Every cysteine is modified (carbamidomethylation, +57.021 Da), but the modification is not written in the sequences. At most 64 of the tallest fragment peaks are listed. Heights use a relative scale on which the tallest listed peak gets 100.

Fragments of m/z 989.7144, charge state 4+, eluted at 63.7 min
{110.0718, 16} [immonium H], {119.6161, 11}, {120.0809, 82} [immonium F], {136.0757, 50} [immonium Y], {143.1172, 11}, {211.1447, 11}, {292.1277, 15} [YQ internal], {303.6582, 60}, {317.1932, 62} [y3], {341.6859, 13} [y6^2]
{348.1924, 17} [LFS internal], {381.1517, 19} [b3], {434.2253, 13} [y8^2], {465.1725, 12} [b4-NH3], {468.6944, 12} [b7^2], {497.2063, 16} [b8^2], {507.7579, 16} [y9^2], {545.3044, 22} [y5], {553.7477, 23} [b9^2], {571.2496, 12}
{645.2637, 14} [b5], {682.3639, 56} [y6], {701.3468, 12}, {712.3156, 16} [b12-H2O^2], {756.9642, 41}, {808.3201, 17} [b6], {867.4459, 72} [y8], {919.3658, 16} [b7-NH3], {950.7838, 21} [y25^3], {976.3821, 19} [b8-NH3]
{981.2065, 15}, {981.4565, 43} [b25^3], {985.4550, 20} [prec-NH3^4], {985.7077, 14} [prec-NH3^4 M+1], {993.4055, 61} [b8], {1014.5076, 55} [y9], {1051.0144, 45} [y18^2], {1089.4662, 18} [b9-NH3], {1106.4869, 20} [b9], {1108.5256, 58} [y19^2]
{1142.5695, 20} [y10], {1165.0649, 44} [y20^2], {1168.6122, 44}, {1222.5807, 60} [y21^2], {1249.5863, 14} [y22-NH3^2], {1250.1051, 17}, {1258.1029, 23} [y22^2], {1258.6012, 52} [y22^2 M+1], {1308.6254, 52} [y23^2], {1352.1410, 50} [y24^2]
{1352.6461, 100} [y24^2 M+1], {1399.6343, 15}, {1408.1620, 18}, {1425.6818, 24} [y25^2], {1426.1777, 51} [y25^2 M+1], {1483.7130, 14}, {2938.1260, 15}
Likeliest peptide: QDHTYYQGLFSTADLDSMLRNEEVQFGQHLDAAR (0.99)
Elemental formula: C171H255N49O58S; Calculated monoisotopic mass: 3954.8231 Da; Error: +1.4 ppm; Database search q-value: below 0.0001; Species: Homo sapiens; Neutral mass: 3954.828 Da; Residues whose order the peaks leave open: Q1-H3, T4-Y5, S17-V24, G27-Q28, L30-D31, A32-R34

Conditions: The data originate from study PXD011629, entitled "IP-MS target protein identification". Digestion was done with trypsin. How were the ions fragmented? By HCD.